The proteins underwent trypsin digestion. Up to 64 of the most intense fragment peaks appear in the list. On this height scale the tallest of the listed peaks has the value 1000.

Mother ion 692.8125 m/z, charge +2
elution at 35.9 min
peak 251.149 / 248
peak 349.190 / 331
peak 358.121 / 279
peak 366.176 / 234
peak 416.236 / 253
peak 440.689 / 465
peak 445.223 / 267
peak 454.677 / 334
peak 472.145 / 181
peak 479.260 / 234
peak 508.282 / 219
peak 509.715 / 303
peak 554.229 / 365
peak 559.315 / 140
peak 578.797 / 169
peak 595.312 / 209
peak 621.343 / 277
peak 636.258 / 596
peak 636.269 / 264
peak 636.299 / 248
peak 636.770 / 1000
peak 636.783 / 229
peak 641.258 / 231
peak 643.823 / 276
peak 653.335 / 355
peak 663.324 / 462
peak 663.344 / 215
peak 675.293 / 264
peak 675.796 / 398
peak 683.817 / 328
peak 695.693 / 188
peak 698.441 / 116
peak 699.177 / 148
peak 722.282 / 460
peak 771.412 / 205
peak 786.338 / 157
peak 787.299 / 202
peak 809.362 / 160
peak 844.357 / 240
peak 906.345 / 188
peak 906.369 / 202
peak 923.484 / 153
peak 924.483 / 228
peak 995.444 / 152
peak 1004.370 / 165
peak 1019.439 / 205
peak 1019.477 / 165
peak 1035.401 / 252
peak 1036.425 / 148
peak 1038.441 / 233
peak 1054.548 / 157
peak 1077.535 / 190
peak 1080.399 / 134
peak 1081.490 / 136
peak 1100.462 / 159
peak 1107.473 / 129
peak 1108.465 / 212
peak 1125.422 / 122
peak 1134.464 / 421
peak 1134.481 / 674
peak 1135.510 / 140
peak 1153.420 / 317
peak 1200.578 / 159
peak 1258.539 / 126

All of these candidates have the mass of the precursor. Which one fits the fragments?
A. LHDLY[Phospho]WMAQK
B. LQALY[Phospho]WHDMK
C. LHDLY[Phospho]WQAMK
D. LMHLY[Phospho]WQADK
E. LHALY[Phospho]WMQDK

Selected: C, LHDLY[Phospho]WQAMK.

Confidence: secure
Fragment assignments:
y5	663.324
b5	722.282
y8	1134.464
b8^2	554.229
y3	349.190
b7-18^2	509.715
precursor-98^2	643.823
y9^2	636.269
b2	251.149
b3	366.176
b4	479.260
y7	1019.439
int. DLY[Phospho]	472.145
b7	1036.425
b8	1107.473